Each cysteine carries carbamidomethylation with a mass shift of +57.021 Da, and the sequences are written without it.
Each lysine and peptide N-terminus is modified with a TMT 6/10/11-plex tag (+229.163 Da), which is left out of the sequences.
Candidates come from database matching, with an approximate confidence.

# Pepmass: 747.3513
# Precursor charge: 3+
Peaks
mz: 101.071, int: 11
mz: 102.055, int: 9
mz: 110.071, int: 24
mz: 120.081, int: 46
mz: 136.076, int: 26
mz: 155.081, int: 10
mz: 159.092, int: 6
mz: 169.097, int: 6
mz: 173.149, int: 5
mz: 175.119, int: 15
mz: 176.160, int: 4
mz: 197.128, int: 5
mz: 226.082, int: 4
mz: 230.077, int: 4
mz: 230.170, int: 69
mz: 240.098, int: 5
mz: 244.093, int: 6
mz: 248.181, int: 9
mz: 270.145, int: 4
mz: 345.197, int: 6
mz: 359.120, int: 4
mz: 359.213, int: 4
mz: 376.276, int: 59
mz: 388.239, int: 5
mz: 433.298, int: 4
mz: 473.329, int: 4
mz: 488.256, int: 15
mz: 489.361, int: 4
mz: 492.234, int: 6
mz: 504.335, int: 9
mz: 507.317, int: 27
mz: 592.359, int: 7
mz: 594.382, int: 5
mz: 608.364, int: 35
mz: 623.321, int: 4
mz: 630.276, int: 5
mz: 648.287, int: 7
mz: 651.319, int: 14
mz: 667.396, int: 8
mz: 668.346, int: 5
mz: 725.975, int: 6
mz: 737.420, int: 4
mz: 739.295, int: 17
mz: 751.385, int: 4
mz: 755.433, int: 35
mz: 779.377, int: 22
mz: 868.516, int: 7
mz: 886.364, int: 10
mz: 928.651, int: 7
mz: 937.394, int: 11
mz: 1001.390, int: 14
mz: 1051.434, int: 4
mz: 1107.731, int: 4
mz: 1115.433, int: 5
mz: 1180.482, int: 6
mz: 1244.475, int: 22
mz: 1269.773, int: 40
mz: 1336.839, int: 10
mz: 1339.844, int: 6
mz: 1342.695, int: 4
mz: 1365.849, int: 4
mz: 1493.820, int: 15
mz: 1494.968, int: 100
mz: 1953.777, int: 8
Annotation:
376.276: y_1 +K
507.317: y_2 +M
608.364: y_3 +T
755.433: y_4 +F
868.516: y_5 +L
751.385: y_10++
345.197: b_1 +D
492.234: b_2 +M(+15.99)
739.295: b_4 +CS
886.364: b_5 +F
1001.390: b_6 +D
1115.433: b_7 +N
1244.475: b_8 +E
737.420: y_4-H2O
937.394: b_6-CH4SO
1051.434: b_7-CH4SO
1180.482: b_8-CH4SO
359.120: DNE internal
101.071: immonium Q
102.055: immonium E
120.081: immonium F
230.170: tag ion
Top candidate: DM(+15.99)CSFDNEQLFTMK
Confidence: very high, 99%
Intensity explained: 47%; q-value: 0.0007; Protein: Protein kinase C iota type (PRKCI, P41743); Protein positions: 56-69; Residues the ladder does not order: C3-S4

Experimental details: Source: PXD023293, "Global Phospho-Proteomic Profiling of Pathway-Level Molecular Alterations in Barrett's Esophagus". Sampled organism(s): Homo sapiens. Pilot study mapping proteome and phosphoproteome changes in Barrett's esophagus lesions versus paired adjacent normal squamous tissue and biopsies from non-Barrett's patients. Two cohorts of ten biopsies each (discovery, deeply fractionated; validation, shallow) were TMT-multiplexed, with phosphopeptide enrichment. The sample: material: esophageal biopsy; multiplexed: Barrett's esophagus, paired adjacent normal and non-Barrett's control biopsies. Digest: trypsin. What were the spectra measured on? Q Exactive HF-X. Multiply charged fragments may be listed at their singly charged m/z, since the data were charge-deconvoluted.